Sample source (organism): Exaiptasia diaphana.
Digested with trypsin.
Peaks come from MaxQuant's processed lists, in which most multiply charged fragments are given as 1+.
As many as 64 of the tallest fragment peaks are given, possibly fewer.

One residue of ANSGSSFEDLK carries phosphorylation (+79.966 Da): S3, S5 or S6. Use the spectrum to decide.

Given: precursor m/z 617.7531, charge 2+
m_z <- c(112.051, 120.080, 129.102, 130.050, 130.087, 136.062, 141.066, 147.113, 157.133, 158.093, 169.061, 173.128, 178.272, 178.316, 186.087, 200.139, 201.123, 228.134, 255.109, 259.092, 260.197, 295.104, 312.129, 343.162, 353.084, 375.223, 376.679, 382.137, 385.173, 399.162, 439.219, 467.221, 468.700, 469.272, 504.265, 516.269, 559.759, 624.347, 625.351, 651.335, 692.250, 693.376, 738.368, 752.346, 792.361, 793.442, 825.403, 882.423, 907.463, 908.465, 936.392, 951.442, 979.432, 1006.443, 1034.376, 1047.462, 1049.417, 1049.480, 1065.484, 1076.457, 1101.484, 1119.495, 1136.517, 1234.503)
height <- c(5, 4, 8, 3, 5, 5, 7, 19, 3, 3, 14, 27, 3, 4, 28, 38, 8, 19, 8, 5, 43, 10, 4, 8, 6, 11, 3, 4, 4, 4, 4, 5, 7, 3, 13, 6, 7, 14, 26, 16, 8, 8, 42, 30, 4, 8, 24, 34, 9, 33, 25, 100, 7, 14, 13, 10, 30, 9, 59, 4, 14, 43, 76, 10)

It is S3, and not S5, that fits b3 at 353.084, y7 at 825.403 and y8 at 882.423. Evidence: y6 at 738.368, y7 at 825.403 and y8 at 882.423. Fits S3. Does not fit S6. The modification is placed on S3, which gives ANS(ph)GSSFEDLK.

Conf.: almost certain, 99%
Peak assignments:
120.080,Imm-F
129.102,y1-H2O
130.087,y1-NH3
147.113,y1
158.093,a2
169.061,b2-NH3
186.087,b2
255.109,b3-H3PO4
260.197,y2
312.129,b4-H3PO4
353.084,b3
375.223,y3
399.162,b5-H3PO4
504.265,y4
651.335,y5
738.368,y6
825.403,y7
882.423,y8
951.442,y9-H3PO4
1049.417,y9
1065.484,y10-H3PO4
1234.503,prec